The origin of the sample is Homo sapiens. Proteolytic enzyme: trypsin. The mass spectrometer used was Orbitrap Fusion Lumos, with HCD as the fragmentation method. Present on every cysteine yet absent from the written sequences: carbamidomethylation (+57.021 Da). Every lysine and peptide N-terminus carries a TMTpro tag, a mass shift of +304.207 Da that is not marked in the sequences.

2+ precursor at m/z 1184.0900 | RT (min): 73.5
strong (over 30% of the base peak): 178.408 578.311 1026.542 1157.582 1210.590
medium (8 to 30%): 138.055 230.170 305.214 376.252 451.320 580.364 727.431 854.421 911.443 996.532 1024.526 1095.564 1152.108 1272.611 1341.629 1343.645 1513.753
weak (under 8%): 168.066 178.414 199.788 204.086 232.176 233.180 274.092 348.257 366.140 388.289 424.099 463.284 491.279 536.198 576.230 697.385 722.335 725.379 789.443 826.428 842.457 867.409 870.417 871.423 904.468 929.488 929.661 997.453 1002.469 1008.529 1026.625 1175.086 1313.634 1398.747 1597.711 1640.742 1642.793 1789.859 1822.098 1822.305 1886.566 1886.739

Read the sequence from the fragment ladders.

Given a precursor m/z of 1184.0900 and a charge of 2+, the neutral mass equals 2366.165 Da.

The y series goes from the C-terminus, and its starting value is water plus a proton (19.018):
y1 451.320: +432.302 = K(+304.21)
y2 580.364: +129.044 = E
y3 727.431: +147.067 = F
y4 842.457: +115.026 = D
y5 929.488: +87.031 = S
y6 1026.542: +97.054 = P
y7 1157.582: +131.040 = M
y8 1272.611: +115.029 = D
y9 1343.645: +71.034 = A
y11 1513.753: +170.108 = maybe A + V, or G + L/I; order not shown
y12 1642.793: +129.040 = E
y13 1789.859: +147.066 = F
Beyond the last y ion, up to the whole peptide (MH+): 577.31 = maybe C(+57.02) + L/I, or S + W, after taking off the terminal +304.21; order not shown

b-ion ladder, read starting at the N-terminus, from a single proton (1.007):
b1 376.252: +375.245 = A with the terminal +304.21
b2 463.284: +87.032 = S
b3 578.311: +115.027 = D
b4 725.379: +147.068 = F
b5 854.421: +129.042 = E
b6 911.443: +57.022 = G
b7 1024.526: +113.083 = L/I
b8 1095.564: +71.038 = A
b9 1210.590: +115.026 = D
b10 1341.629: +131.039 = M
b ion 1640.742: +299.113 = residues left unassigned
Last b ion to MH+ minus water: 708.42 = residues left unassigned

Answer: the peptide is ASDFEGIADMPSDFEK, with calculated mass 2366.160 Da. The mass differences alone cannot distinguish L from I.

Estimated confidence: secure, 99%
Peak annotations: {"305.214": "cleaved tag", "348.257": "a1", "376.252": "b1", "451.320": "y1", "463.284": "b2", "576.230": "PSDFE internal", "578.311": "b3", "580.364": "y2", "697.385": "a4", "725.379": "b4", "727.431": "y3", "826.428": "a5", "842.457": "y4", "854.421": "b5", "911.443": "b6", "929.488": "y5", "996.532": "a7", "1008.529": "y6-H2O", "1024.526": "b7", "1026.542": "y6", "1095.564": "b8", "1157.582": "y7", "1175.086": "prec-H2O 2+", "1210.590": "b9", "1272.611": "y8", "1313.634": "a10", "1341.629": "b10", "1343.645": "y9", "1513.753": "y11", "1640.742": "b13", "1642.793": "y12", "1789.859": "y13"}